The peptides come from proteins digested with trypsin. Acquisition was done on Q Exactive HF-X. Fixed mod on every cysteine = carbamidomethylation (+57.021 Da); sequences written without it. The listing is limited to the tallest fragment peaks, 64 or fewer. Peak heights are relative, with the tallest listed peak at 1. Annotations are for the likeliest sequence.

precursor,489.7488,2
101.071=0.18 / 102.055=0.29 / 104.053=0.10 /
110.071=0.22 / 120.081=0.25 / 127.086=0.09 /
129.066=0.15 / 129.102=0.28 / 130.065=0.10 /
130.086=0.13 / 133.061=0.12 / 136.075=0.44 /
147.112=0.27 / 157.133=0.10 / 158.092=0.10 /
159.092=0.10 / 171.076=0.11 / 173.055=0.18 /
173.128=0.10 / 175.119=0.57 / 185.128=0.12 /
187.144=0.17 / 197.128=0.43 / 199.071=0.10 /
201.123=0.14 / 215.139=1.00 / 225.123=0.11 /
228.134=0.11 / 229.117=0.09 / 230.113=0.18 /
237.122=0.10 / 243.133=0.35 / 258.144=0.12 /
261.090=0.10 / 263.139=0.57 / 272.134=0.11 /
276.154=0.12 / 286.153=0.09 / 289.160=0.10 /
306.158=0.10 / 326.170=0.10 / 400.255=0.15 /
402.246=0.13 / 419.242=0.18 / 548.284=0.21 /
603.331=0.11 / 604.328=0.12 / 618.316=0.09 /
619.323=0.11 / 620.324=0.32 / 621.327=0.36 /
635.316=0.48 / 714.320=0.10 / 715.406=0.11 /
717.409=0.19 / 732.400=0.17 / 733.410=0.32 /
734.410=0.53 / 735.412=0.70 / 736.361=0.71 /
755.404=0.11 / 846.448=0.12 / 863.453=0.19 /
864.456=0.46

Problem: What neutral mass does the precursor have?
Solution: With 1.00728 as the proton mass, (m/z − 1.00728) × 2 = 977.483 Da.

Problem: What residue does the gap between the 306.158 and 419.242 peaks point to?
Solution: Observed 113.084, residue mass 113.084, matched to leucine or isoleucine (L/I).

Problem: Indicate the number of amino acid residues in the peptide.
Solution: The peptide has 8 residues.

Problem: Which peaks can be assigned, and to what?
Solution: y1 (175.12), y2 (306.16), y3 (419.24), y4 (548.28), y5 (635.32), y6 (736.36), b2 (243.13), y1-NH3 (158.09), b2-H2O (225.12), b3-H2O (326.17), a1 (102.06), a2 (215.14), imm(M) (104.05)

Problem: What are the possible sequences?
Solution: EITSELMR
Match confidence: 99%